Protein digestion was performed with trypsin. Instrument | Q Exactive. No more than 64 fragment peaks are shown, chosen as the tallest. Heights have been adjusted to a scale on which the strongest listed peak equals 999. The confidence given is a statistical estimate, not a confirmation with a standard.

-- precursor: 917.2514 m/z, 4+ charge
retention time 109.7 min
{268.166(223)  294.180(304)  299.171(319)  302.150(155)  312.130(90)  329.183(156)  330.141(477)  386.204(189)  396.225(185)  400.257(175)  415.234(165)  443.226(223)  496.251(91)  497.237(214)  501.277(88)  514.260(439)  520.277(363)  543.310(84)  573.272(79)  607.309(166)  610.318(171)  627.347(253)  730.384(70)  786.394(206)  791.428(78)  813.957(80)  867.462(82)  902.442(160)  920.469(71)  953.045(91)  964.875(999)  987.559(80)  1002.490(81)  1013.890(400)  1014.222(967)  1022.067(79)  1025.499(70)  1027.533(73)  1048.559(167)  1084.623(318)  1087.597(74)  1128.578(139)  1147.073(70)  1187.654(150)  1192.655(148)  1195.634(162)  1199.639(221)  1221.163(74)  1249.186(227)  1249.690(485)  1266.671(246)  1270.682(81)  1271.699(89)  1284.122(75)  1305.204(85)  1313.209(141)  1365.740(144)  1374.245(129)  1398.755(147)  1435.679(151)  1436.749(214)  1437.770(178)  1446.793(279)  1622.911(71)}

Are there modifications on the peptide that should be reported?
No modifications to list.

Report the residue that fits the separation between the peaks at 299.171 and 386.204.
The peaks are 87.033 apart, matching serine (S) with residue mass 87.032.

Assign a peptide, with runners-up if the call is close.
{"AINSQIFPGIQGGPLMHVIAGKAVAFKEALSPEFK": "very strong"}

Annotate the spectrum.
268.17 int(PGI)
294.18 y2
299.17 b3
302.15 int(FPG)
312.13 int(NSQ-H2O)
329.18 int(SQI)
330.14 int(NSQ)
386.20 b4
396.23 int(PGIQ)
415.23 int(IFPG)
443.23 int(INSQ)
496.25 b5-H2O
497.24 b5-NH3
514.26 b5
520.28 y4
607.31 y5
610.32 b6-NH3
627.35 b6
791.43 y7
920.47 y8
953.05 y18^2
964.88 y28^3
1013.89 y29^3
1014.22 y29^3 isotope
1048.56 y9
1195.63 y10
1249.19 y24^2
1249.69 y24^2 isotope
1266.67 y11
1313.21 y25^2
1365.74 y12
1446.79 y28^2

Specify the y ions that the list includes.
y2, y4, y5, y7, y8, y9, y10, y11, y12, y18, y24, y25, y28 and y29.